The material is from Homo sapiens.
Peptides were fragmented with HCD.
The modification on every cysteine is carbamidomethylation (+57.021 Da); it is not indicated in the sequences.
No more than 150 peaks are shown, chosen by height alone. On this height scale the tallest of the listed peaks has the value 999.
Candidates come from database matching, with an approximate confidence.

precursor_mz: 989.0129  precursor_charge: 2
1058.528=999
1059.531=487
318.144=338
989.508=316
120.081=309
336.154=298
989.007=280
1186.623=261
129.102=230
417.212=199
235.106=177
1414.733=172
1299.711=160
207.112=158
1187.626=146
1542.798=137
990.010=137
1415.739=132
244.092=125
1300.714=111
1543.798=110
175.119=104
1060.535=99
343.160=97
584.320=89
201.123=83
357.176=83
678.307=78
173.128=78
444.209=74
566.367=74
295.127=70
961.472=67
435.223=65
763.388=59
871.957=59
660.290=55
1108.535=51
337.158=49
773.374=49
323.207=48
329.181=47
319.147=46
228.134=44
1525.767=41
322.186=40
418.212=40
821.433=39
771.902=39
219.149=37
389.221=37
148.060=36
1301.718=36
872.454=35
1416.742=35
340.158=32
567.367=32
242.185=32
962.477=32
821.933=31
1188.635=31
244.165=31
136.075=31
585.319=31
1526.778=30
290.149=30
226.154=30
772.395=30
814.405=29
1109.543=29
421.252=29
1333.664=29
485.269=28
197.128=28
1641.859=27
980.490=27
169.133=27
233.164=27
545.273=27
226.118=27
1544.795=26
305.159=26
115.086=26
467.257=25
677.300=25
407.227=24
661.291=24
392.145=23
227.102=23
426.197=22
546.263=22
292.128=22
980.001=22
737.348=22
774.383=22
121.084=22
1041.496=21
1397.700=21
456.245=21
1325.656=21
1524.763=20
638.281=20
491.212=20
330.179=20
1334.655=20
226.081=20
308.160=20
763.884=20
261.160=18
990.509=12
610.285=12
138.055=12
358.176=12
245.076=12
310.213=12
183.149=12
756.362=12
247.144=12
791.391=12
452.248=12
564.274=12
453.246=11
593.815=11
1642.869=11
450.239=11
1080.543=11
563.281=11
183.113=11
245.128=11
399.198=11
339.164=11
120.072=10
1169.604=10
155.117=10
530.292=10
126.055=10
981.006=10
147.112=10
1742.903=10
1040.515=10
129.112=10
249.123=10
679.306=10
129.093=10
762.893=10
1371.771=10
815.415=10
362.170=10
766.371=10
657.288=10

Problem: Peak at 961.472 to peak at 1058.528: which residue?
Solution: For a gap of 97.056, the match is proline (P), with residue mass 97.053.

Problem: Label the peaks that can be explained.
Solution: 175.119 [y1] | 322.186 [y2] | 421.252 [y3] | 584.320 [y4] | 814.405 [y6] | 961.472 [y7] | 1058.528 [y8] | 1186.623 [y9] | 593.815 [y9²⁺] | 1299.711 [y10] | 1414.733 [y11] | 1542.798 [y12] | 771.902 [y12²⁺] | 1641.859 [y13] | 821.433 [y13²⁺] | 1742.903 [y14] | 871.957 [y14²⁺] | 235.106 [b2] | 336.154 [b3] | 435.223 [b4] | 563.281 [b5] | 678.307 [b6] | 791.391 [b7] | 305.159 [y2-NH3] | 1040.515 [y8-H2O] | 1041.496 [y8-NH3] | 1169.604 [y9-NH3] | 1397.700 [y11-NH3] | 1525.767 [y12-NH3] | 762.893 [y12-H2O²⁺] | 763.388 [y12-NH3²⁺] | 318.144 [b3-H2O] | 417.212 [b4-H2O] | 545.273 [b5-H2O] | 773.374 [b7-H2O] | 207.112 [a2] | 308.160 [a3] | 407.227 [a4] | 980.001 [prec-H2O²⁺] | 980.490 [prec-NH3²⁺] | 989.007 [prec²⁺] | 173.128 [internal-TV-CO] | 183.113 [internal-TV-H2O] | 201.123 [internal-TV] | 219.149 [internal-VF-CO] | 226.154 [internal-KP] | 228.134 [internal-VQ] | 242.185 [internal-LK] | 244.092 [internal-QD] | 245.128 [internal-PF] | 247.144 [internal-VF] | 249.123 [internal-FT] | 329.181 [internal-TVQ] | 343.160 [internal-VQD] | 357.176 [internal-QDL] | 444.209 [internal-TVQD] | 456.245 [internal-VQDL] | 485.269 [internal-QDLK] | 638.281 [internal-PFTEY] | 737.348 [internal-PFTEYV] | 120.081 [immonium F] | 129.112 [immonium R] | 136.075 [immonium Y] | 121.084 [immonium F 13C] | 319.147 [b3-H2O 13C] | 337.158 [b3 13C] | 358.176 [internal-QDL 13C] | 418.212 [b4-H2O 13C] | 585.319 [y4 13C] | 679.306 [b6 13C] | 763.884 [y12-NH3²⁺ 13C] | 774.383 [b7-H2O 13C] | 815.415 [y6 13C] | 821.933 [y13²⁺ 13C] | 872.454 [y14²⁺ 13C] | 962.477 [y7 13C] | 989.508 [prec²⁺ 13C] | 990.010 [prec²⁺ 13C2] | 990.509 [prec²⁺ 13C3] | 1059.531 [y8 13C] | 1060.535 [y8 13C2] | 1187.626 [y9 13C] | 1188.635 [y9 13C2] | 1300.714 [y10 13C] | 1301.718 [y10 13C2] | 1415.739 [y11 13C] | 1416.742 [y11 13C2] | 1526.778 [y12-NH3 13C] | 1543.798 [y12 13C] | 1544.795 [y12 13C2] | 1642.869 [y13 13C]

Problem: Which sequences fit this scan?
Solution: SFTVQDLKPFTEYVFR, confident, 99%

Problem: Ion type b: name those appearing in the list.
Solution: b2, b3, b4, b5, b6 and b7.